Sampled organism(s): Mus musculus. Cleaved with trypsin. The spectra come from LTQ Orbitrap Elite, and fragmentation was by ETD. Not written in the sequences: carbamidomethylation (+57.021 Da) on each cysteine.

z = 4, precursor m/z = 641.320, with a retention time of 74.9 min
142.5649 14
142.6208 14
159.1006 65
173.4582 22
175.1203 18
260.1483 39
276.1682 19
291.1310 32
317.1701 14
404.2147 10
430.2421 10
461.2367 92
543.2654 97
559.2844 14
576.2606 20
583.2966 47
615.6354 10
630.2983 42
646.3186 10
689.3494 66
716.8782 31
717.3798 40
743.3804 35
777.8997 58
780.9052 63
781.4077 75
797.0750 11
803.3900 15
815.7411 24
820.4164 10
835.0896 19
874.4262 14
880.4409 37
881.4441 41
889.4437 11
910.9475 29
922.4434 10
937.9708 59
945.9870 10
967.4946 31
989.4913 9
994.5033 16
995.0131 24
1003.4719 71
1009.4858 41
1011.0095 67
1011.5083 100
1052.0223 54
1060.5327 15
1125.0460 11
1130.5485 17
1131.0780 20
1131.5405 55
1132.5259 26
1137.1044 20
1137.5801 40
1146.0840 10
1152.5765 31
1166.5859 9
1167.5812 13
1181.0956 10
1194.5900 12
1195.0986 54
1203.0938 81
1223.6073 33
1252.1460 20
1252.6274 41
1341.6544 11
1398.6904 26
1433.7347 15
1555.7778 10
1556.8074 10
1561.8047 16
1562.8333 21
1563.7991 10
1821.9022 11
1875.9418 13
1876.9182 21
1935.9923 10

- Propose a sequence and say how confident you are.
  TGDLGDINAEQLPGREHLSEPGTR, 0.99

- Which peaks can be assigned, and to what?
  159.1006 z1; 175.1203 y1; 260.1483 z2; 276.1682 y2; 291.1310 c3; 317.1701 z3; 404.2147 c4; 430.2421 y4; 461.2367 c5; 543.2654 z5; 559.2844 y5; 576.2606 c6; 583.2966 z10²⁺; 630.2983 z6; 646.3186 y6; 689.3494 c7; 716.8782 z13²⁺; 717.3798 z13²⁺ isotope; 743.3804 z7; 777.8997 c15²⁺; 780.9052 z14²⁺; 781.4077 z14²⁺ isotope; 803.3900 c8; 815.7411 z23³⁺; 874.4262 c9; 880.4409 z8; 881.4441 z8+H; 910.9475 c17²⁺; 937.9708 z17²⁺; 967.4946 c18²⁺; 994.5033 z18²⁺; 995.0131 z18²⁺ isotope; 1003.4719 c10; 1009.4858 z9; 1011.0095 c19²⁺; 1011.5083 c19²⁺ isotope; 1052.0223 z19²⁺; 1131.5405 c11; 1152.5765 c22²⁺; 1194.5900 z22²⁺; 1203.0938 c23²⁺; 1398.6904 c14; 1561.8047 z14+H; 1875.9418 z17+H

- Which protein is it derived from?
  Phospholipase A-2-activating protein (Plaa, P27612), residues 326 to 349.

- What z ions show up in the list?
  z1, z2, z3, z5, z6, z7, z8, z9, z10, z13, z14, z17, z18, z19, z22 and z23.